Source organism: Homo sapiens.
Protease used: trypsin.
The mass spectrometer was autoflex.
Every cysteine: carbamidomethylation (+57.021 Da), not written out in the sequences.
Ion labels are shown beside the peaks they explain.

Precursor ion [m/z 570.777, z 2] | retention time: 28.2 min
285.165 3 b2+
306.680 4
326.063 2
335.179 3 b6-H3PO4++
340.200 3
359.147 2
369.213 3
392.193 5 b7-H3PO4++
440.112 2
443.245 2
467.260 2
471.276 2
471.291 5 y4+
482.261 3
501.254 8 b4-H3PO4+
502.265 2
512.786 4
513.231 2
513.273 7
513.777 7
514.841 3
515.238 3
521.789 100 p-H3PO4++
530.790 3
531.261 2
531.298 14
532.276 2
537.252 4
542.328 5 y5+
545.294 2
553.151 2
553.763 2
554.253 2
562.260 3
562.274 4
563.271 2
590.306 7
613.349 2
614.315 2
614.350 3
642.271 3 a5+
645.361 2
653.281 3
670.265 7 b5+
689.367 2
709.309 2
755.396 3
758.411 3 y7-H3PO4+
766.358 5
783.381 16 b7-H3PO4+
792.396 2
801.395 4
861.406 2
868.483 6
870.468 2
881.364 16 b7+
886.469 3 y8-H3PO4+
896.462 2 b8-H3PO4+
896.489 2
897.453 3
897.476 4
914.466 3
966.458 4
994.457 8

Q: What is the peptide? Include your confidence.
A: RQFS[Phospho]APNLK
Assignment confidence: firm